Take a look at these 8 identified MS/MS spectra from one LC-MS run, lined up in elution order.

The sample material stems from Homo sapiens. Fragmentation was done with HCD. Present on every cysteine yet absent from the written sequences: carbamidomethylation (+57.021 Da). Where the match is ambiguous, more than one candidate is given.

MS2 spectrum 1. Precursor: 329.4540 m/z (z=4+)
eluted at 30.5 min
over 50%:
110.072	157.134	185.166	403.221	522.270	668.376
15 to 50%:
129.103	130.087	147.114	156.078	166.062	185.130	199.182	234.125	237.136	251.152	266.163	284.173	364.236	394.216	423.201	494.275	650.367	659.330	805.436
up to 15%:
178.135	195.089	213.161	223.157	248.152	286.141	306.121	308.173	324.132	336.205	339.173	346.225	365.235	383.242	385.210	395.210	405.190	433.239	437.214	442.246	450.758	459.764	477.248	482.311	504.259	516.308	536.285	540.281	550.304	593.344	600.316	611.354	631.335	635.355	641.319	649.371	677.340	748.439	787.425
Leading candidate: ALVLIHGEVVHK
Est. probability: 99%
Molecular formula: C61H103N17O15
Calculated mass: 1313.7820 Da
Protein match: Phytanoyl-CoA dioxygenase domain-containing protein 1 (PHYHD1, Q5SRE7)
Fragment assignments: 147.114 y1 +K; 284.173 y2 +H; 383.242 y3 +V; 482.311 y4 +V; 611.354 y5 +E; 668.376 y6 +G; 805.436 y7 +H; 403.221 y7++; 459.764 y8++ +I; 516.308 y9++ +L; 185.130 b2 +AL; 129.103 y1-H2O; 130.087 y1-NH3; 266.163 y2-H2O; 365.235 y3-H2O; 593.344 y5-H2O; 650.367 y6-H2O; 787.425 y7-H2O; 394.216 y7-H2O++; 450.758 y8-H2O++; 157.134 a2; 185.166 int LV-CO; 195.089 int HG; 213.161 int LV; 223.157 int IH-CO; 237.136 int VH; 251.152 int IH; 286.141 int GEV; 306.121 int HGE-H2O; 308.173 int IHG; 324.132 int HGE; 336.205 int VVH; 364.236 int LIH; 385.210 int GEVV; 423.201 int HGEV; 437.214 int IHGE; 110.072 immonium H

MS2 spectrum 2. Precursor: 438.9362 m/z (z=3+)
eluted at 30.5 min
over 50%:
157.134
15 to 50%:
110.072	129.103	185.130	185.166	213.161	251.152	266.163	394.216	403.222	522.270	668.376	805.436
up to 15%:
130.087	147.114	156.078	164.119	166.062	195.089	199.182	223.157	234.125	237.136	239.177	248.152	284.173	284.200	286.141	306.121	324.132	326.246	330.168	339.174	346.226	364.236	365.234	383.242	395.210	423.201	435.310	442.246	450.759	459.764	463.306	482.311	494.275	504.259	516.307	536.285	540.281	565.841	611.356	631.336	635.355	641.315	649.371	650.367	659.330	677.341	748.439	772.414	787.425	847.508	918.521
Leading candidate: ALVLIHGEVVHK
Est. probability: 99%
Molecular formula: C61H103N17O15
Calculated mass: 1313.7820 Da
Protein match: Phytanoyl-CoA dioxygenase domain-containing protein 1 (PHYHD1, Q5SRE7)
Fragment assignments: 147.114 y1 +K; 284.173 y2 +H; 383.242 y3 +V; 482.311 y4 +V; 611.356 y5 +E; 668.376 y6 +G; 805.436 y7 +H; 403.222 y7++; 918.521 y8 +I; 459.764 y8++; 516.307 y9++ +L; 565.841 y10++ +V; 185.130 b2 +AL; 284.200 b3 +V; 129.103 y1-H2O; 130.087 y1-NH3; 266.163 y2-H2O; 365.234 y3-H2O; 650.367 y6-H2O; 787.425 y7-H2O; 394.216 y7-H2O++; 450.759 y8-H2O++; 157.134 a2; 185.166 int LV-CO; 195.089 int HG; 213.161 int LV; 223.157 int IH-CO; 237.136 int VH; 251.152 int IH; 286.141 int GEV; 306.121 int HGE-H2O; 324.132 int HGE; 326.246 int LVL; 364.236 int LIH; 423.201 int HGEV; 463.306 int VLIH; 110.072 immonium H

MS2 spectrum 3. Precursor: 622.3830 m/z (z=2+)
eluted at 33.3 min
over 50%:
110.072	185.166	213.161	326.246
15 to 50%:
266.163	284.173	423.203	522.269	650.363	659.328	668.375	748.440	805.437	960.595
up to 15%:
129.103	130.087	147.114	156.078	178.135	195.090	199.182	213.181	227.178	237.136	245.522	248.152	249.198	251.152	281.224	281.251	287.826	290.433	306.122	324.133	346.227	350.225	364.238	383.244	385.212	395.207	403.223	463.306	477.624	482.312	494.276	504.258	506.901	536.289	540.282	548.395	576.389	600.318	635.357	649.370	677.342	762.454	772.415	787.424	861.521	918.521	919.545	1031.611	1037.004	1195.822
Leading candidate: LVLIHGEVVHK
Est. probability: 99%
Molecular formula: C58H98N16O14
Calculated mass: 1242.7448 Da
Protein match: Phytanoyl-CoA dioxygenase domain-containing protein 1 (PHYHD1, Q5SRE7)
Fragment assignments: 147.114 y1 +K; 284.173 y2 +H; 383.244 y3 +V; 482.312 y4 +V; 668.375 y6 +GE; 805.437 y7 +H; 403.223 y7++; 918.521 y8 +I; 1031.611 y9 +L; 213.161 b2 +LV; 326.246 b3 +L; 576.389 b5 +IH; 762.454 b7 +GE; 861.521 b8 +V; 960.595 b9 +V; 129.103 y1-H2O; 130.087 y1-NH3; 266.163 y2-H2O; 650.363 y6-H2O; 787.424 y7-H2O; 185.166 a2; 548.395 a5; 195.090 int HG; 199.182 int LI-CO; 227.178 int LI; 237.136 int VH; 251.152 int IH; 306.122 int HGE-H2O; 324.133 int HGE; 364.238 int LIH; 385.212 int GEVV; 423.203 int HGEV; 463.306 int VLIH; 110.072 immonium H

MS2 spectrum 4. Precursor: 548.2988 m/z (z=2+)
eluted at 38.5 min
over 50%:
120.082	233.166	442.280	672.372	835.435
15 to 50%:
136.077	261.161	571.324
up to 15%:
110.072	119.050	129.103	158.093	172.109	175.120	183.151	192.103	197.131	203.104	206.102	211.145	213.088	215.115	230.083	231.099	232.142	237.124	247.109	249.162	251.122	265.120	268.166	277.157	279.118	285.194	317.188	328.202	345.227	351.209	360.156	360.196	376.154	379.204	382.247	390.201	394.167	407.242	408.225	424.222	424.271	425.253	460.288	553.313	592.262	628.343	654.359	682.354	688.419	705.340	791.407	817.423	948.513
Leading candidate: FLYTEPLGR
Est. probability: 99%
Molecular formula: C52H78N12O14
Calculated mass: 1094.5760 Da
Protein match: Phytanoyl-CoA dioxygenase domain-containing protein 1 (PHYHD1, Q5SRE7)
Fragment assignments: 175.120 y1 +R; 232.142 y2 +G; 345.227 y3 +L; 442.280 y4 +P; 571.324 y5 +E; 672.372 y6 +T; 835.435 y7 +Y; 948.513 y8 +L; 261.161 b2 +FL; 424.222 b3 +Y; 158.093 y1-NH3; 215.115 y2-NH3; 328.202 y3-NH3; 424.271 y4-H2O; 425.253 y4-NH3; 553.313 y5-H2O; 277.157 y5-H2O++; 654.359 y6-H2O; 817.423 y7-H2O; 233.166 a2; 183.151 int PL-CO; 203.104 int TE-CO; 211.145 int PL; 213.088 int TE-H2O; 231.099 int TE; 237.124 int YT-CO; 247.109 int YT-H2O; 265.120 int YT; 268.166 int PLG; 120.082 immonium F; 136.077 immonium Y

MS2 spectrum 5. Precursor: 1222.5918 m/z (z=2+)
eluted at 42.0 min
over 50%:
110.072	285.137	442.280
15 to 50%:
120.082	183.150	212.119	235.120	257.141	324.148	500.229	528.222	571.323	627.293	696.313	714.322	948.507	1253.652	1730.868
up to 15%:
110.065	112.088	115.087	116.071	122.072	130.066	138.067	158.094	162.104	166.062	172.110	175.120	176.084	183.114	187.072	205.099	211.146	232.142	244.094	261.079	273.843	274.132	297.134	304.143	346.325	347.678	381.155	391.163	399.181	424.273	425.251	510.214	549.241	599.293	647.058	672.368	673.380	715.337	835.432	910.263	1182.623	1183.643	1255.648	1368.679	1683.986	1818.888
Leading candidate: HFGGEVSPHQDASFLYTEPLGR
Est. probability: 99%
Molecular formula: C110H158N30O34
Calculated mass: 2443.1557 Da
Protein match: Phytanoyl-CoA dioxygenase domain-containing protein 1 (PHYHD1, Q5SRE7)
Fragment assignments: 175.120 y1 +R; 232.142 y2 +G; 442.280 y4 +PL; 571.323 y5 +E; 672.368 y6 +T; 835.432 y7 +Y; 948.507 y8 +L; 1182.623 y10 +SF; 1253.652 y11 +A; 1368.679 y12 +D; 1730.868 y15 +PHQ; 285.137 b2 +HF; 399.181 b4 +GG; 528.222 b5 +E; 627.293 b6 +V; 714.322 b7 +S; 158.094 y1-NH3; 424.273 y4-H2O; 425.251 y4-NH3; 324.148 b3-H2O; 510.214 b5-H2O; 696.313 b7-H2O; 257.141 a2; 500.229 a5; 599.293 a6; 183.150 int PL-CO; 187.072 int GE; 205.099 int FG; 211.146 int PL; 235.120 int PH; 244.094 int QD; 381.155 int HQD; 391.163 int FGGE; 549.241 int PHQDA; 110.072 immonium H; 112.088 immonium R-NH3; 120.082 immonium F

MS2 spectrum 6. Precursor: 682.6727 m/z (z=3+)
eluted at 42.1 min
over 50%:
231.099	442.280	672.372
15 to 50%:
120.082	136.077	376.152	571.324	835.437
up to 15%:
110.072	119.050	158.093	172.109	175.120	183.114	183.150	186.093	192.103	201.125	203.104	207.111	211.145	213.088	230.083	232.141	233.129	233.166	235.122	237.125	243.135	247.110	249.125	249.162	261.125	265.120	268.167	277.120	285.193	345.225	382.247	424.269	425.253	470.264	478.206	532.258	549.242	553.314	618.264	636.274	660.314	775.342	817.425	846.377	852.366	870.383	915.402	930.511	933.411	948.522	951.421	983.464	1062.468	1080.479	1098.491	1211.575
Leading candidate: EVSPHQDASFLYTEPLGR
Est. probability: 99%
Molecular formula: C91H136N24O30
Calculated mass: 2044.9854 Da
Protein match: Phytanoyl-CoA dioxygenase domain-containing protein 1 (PHYHD1, Q5SRE7)
Fragment assignments: 175.120 y1 +R; 232.141 y2 +G; 345.225 y3 +L; 442.280 y4 +P; 571.324 y5 +E; 672.372 y6 +T; 835.437 y7 +Y; 948.522 y8 +L; 951.421 b9; 1098.491 b10 +F; 1211.575 b11 +L; 158.093 y1-NH3; 424.269 y4-H2O; 425.253 y4-NH3; 553.314 y5-H2O; 817.425 y7-H2O; 930.511 y8-H2O; 532.258 b5-H2O; 660.314 b6-H2O; 775.342 b7-H2O; 846.377 b8-H2O; 933.411 b9-H2O; 1080.479 b10-H2O; 201.125 a2; 183.150 int PL-CO; 203.104 int TE-CO; 211.145 int PL; 213.088 int TE-H2O; 231.099 int TE; 235.122 int PH; 237.125 int YT-CO; 247.110 int YT-H2O; 265.120 int YT; 268.167 int PLG; 478.206 int PHQD; 549.242 int PHQDA; 636.274 int PHQDAS; 110.072 immonium H; 120.082 immonium F; 136.077 immonium Y

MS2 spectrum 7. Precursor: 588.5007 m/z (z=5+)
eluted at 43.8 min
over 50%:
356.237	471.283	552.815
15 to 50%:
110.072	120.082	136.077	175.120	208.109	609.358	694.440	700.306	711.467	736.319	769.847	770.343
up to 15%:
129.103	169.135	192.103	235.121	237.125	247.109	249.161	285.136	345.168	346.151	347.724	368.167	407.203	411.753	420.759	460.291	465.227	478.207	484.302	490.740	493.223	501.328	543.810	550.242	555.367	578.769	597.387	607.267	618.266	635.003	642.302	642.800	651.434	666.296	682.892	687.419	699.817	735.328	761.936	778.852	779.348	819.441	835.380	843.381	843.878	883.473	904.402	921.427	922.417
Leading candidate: QPHFGGEVSPHQDASFLYTEPLGRVLG
Est. probability: 90%
Molecular formula: C133H196N36O40
Calculated mass: 2937.4410 Da
Protein match: Phytanoyl-CoA dioxygenase domain-containing protein 1 (PHYHD1, Q5SRE7)
Fragment assignments: 501.328 y5; 711.467 y7 +PL; 356.237 y7++; 420.759 y8++ +E; 471.283 y9++ +T; 552.815 y10++ +Y; 609.358 y11++ +L; 682.892 y12++ +F; 761.936 y14++ +AS; 819.441 y15++ +D; 883.473 y16++ +Q; 635.003 y17+++ +H; 597.387 y6-NH3; 694.440 y7-NH3; 347.724 y7-NH3++; 411.753 y8-H2O++; 543.810 y10-H2O++; 208.109 b2-H2O; 345.168 b3-H2O; 493.223 b4-NH3; 607.267 b6-NH3; 735.328 b7-H2O; 736.319 b7-NH3; 368.167 b7-H2O++; 835.380 b8-NH3; 921.427 b9-H2O; 922.417 b9-NH3; 578.769 b11-NH3++; 642.302 b12-H2O++; 642.800 b12-NH3++; 699.817 b13-H2O++; 778.852 b15-H2O++; 779.348 b15-NH3++; 235.121 int PH; 110.072 immonium H; 120.082 immonium F; 136.077 immonium Y

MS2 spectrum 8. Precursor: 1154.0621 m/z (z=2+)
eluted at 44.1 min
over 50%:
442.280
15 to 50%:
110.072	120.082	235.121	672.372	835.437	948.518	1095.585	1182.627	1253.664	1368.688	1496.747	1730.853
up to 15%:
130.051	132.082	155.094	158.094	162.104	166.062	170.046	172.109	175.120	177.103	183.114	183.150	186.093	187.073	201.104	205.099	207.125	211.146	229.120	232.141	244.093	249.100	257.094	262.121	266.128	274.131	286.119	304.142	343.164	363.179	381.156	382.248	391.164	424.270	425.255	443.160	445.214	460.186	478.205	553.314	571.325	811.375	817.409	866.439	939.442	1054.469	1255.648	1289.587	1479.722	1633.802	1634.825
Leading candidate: FGGEVSPHQDASFLYTEPLGR
Est. probability: 98%
Molecular formula: C104H151N27O33
Calculated mass: 2306.0968 Da
Protein match: Phytanoyl-CoA dioxygenase domain-containing protein 1 (PHYHD1, Q5SRE7)
Fragment assignments: 175.120 y1 +R; 232.141 y2 +G; 442.280 y4 +PL; 571.325 y5 +E; 672.372 y6 +T; 835.437 y7 +Y; 948.518 y8 +L; 1095.585 y9 +F; 1182.627 y10 +S; 1253.664 y11 +A; 1368.688 y12 +D; 1496.747 y13 +Q; 1633.802 y14 +H; 817.409 y14++; 1730.853 y15 +P; 205.099 b2 +FG; 262.121 b3 +G; 391.164 b4 +E; 811.375 b8; 939.442 b9 +Q; 1054.469 b10 +D; 158.094 y1-NH3; 424.270 y4-H2O; 425.255 y4-NH3; 553.314 y5-H2O; 1479.722 y13-NH3; 177.103 a2; 183.150 int PL-CO; 187.073 int GE; 207.125 int PH-CO; 211.146 int PL; 229.120 int EV; 235.121 int PH; 244.093 int QD; 266.128 int HQ; 343.164 int GGEV; 363.179 int PHQ; 381.156 int HQD; 478.205 int PHQD; 110.072 immonium H; 120.082 immonium F